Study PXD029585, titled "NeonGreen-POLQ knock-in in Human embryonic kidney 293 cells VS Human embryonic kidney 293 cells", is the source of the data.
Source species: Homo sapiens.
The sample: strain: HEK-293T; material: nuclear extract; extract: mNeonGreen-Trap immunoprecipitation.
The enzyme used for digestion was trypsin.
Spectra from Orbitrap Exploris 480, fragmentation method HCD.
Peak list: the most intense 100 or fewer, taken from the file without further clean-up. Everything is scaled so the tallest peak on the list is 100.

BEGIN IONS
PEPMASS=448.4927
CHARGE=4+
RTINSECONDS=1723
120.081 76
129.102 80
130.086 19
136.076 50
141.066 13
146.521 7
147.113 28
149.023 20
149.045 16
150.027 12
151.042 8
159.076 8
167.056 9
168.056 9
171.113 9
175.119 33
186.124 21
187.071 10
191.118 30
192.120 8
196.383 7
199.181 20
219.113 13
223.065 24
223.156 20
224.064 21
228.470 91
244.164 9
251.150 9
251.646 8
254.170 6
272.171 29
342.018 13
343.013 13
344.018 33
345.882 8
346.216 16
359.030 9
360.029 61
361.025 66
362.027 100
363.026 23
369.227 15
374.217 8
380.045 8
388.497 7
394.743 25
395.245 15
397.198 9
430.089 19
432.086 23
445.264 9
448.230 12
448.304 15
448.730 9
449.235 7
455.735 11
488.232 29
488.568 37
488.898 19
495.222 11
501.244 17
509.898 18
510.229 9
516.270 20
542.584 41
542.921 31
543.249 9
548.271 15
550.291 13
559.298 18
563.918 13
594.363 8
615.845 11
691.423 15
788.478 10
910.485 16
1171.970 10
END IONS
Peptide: KTPLGEEM(+15.99)TPPPKPPR (0.90)
Modified residues: oxidation on M8 | Molecular formula: C79H131N21O24S | Calculated mass: 1789.9397 Da | Explained intensity: 11% | Backbone bonds with an ion: 7 of 15 | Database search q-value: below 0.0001 | From protein: Serine/threonine-protein kinase N3 (PKN3, Q6P5Z2) | Species: Homo sapiens | Neutral mass: 1789.942 Da | Order not fixed by the main ion series: K1-M8, P12-K13
Ion assignments:
- 175.12: y1
- 272.17: y2
- 394.74: y7++
- 346.22: y6++
- 369.23: y3
- 691.42: y6
- 395.25: y7++ M+1
- 788.48: y7
- 445.26: y8++
- 594.36: y5